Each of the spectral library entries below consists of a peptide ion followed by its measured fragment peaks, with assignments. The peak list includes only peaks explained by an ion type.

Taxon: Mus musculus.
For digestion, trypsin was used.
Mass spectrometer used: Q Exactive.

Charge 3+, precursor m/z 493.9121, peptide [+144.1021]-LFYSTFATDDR
120.081	999	immonium F
136.076	673	immonium Y
145.108	265	whole tag
158.092	99	y1-NH3
175.119	498	y1
258.193	168	b1
290.145	484	y2
405.261	151	b2
506.220	177	y4
540.331	112	a3
568.325	135	b3
577.258	252	y5
637.347	166	b4-H2O
724.325	101	y6
738.394	80	b5-H2O
Probability correct: 99%

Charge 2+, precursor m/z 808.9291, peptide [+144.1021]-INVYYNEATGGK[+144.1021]
136.076	201	immonium Y
145.109	789	whole tag
186.124	96	internal-NV-CO
214.119	64	internal-NV
230.198	195	a1
244.093	107	internal-NE
258.193	300	b1
278.113	84	internal-YN
291.215	469	y1
299.139	88	internal-YY-CO
315.130	68	internal-NEA
327.133	47	internal-YY
344.242	59	a2
348.236	426	y2
372.236	999	b2
377.182	77	internal-NVY
405.258	753	y3
407.156	63	internal-YNE
441.176	48	internal-YYN
443.310	595	a3
471.305	802	b3
488.295	58	y4-H2O
506.305	640	y4
559.333	66	y5-H2O
577.343	472	y5
606.374	106	a4
634.368	206	b4
688.375	147	y6-H2O
706.386	183	y6
803.403	62	y7-NH3
820.429	261	y7
983.492	222	y8
1146.555	161	y9
Probability correct: 99%

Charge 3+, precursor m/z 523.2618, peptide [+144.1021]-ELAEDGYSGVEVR
136.076	999	immonium Y
145.108	220	whole tag
158.092	127	y1-NH3
175.119	436	y1
274.152	197	b1
274.187	348	y2
387.236	235	b2
403.230	247	y3
458.273	387	b3
502.298	146	y4
559.320	533	y5
587.316	222	b4
646.352	737	y6
702.342	192	b5
759.365	472	b6
Probability correct: 99%

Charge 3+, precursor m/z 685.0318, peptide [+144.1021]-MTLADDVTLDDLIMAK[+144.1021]
145.108	121	whole tag
187.144	171	internal-TL-CO
201.123	80	internal-VT
215.139	120	internal-TL
229.118	73	internal-LD
231.061	45	internal-DD
276.150	56	b1
291.215	629	y1
330.166	69	internal-TLD
344.145	176	internal-LDD
362.252	670	y2
377.198	87	b2
445.192	103	internal-TLDD
462.287	57	a3
490.282	230	b3
493.292	843	y3
561.319	233	b4
606.377	400	y4
676.346	302	b5
719.461	104	y5
791.373	999	b6
834.489	85	y6
862.445	59	a7
890.441	347	b7
949.515	113	y7
973.478	312	b8-H2O
991.488	139	b8
1334.626	128	b11
Probability correct: 99%

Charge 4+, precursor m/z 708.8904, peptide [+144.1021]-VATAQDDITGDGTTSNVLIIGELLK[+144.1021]
145.109	113	whole tag
159.076	90	internal-TG
215.138	65	internal-IT
291.215	642	y1
300.155	94	internal-IGE
315.214	131	b2
398.251	86	b3-H2O
404.299	461	y2
416.263	138	b3
469.290	101	b4-H2O
487.299	230	b4
517.383	216	y3
615.356	150	b5
646.427	114	y4
703.446	606	y5
730.385	145	b6
816.532	380	y6
845.412	999	b7
929.615	195	y7
958.498	205	b8
1042.692	188	y8
1059.537	74	b9
Probability correct: 99%